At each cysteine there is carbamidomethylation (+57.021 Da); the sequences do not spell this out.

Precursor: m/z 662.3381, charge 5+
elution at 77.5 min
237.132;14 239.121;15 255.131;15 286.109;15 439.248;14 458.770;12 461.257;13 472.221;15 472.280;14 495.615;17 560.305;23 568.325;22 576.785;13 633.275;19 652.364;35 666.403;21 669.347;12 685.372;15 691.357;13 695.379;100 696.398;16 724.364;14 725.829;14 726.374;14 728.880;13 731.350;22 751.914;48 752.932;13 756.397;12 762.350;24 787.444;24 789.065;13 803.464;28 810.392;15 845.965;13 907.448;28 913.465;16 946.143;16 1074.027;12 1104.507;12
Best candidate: VADALTNAVAHVDDMPNALSALSDLHAHK(+42.01)LR - 40%
Precursor neutral mass: 3306.654 Da
Ions assigned: 458.770: y7++, 666.403: y5+, 695.379: y12++, 751.914: y13++, 756.397: b8+, 762.350: b15++, 787.444: y14++, 803.464: y6+

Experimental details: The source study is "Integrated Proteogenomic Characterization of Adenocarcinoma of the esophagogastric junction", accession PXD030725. The biological material was derived from Homo sapiens. Experimental condition: material: esophagogastric junction tissue. The protease used was trypsin. The spectra were recorded on autoflex.